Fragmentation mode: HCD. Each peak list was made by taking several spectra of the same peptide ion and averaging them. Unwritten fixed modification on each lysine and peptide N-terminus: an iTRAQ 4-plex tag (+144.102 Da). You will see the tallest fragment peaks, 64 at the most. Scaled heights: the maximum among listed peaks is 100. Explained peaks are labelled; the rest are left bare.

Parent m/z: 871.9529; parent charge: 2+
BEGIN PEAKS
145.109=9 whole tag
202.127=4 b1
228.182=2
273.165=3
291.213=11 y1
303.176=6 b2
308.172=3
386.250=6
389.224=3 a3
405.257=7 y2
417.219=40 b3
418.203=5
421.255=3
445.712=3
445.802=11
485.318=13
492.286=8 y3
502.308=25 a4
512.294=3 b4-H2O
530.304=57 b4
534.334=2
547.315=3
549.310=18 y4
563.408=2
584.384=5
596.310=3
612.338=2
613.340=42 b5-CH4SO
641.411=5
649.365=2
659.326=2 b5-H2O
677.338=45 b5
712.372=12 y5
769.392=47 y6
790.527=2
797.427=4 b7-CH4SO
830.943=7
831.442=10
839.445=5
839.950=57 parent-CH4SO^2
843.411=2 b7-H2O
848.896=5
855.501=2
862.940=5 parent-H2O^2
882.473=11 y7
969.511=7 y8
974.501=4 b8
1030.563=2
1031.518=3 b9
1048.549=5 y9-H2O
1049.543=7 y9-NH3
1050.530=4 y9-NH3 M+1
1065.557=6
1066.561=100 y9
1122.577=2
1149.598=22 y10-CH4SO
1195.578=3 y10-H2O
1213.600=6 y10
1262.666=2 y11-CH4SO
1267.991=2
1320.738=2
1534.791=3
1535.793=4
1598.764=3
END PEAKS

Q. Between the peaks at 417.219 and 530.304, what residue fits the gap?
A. Observed 113.085, residue mass 113.084, matched to leucine or isoleucine (L/I).

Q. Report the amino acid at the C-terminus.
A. Residue: lysine (K).

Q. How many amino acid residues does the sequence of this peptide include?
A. It has 14 residues.

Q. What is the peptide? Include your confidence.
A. GTNLM[Oxidation]PSIGYGSNK
Estimated confidence: 99%
Also possible: n/a

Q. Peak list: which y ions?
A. y1, y2, y3, y4, y5, y6, y7, y8, y9 and y10.

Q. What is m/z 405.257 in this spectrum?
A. The peak at m/z 405.257 belongs to y2, i.e. the last 2 residues (NK), charge 1+.